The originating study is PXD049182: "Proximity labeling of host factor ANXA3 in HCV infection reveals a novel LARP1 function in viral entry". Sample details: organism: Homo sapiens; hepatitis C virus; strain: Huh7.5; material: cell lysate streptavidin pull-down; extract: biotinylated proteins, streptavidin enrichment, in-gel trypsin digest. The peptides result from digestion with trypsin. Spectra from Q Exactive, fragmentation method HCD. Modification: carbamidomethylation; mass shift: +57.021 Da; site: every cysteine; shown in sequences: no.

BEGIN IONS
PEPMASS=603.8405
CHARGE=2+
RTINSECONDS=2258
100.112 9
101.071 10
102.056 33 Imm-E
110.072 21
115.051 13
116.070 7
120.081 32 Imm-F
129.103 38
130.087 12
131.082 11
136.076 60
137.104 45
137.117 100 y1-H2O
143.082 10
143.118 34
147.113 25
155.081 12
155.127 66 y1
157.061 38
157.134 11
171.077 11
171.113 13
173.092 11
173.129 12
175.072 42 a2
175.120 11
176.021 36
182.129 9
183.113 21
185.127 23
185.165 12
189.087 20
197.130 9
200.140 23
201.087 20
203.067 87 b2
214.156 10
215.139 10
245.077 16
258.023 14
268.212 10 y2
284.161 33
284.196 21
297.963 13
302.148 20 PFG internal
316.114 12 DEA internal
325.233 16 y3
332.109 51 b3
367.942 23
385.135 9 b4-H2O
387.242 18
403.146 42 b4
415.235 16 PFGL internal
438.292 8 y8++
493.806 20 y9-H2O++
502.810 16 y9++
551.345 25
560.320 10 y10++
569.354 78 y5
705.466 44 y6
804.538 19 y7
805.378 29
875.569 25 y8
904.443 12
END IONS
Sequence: SDEAVK[Label:13C(6)15N(2)]PFGLK[Label:13C(6)15N(2)] - secure, 99%
Molecular formula: C42[13C]12H87N9[15N]4O17
Share of listed intensity explained: 48%
Order not fixed by the main ion series: P7-F8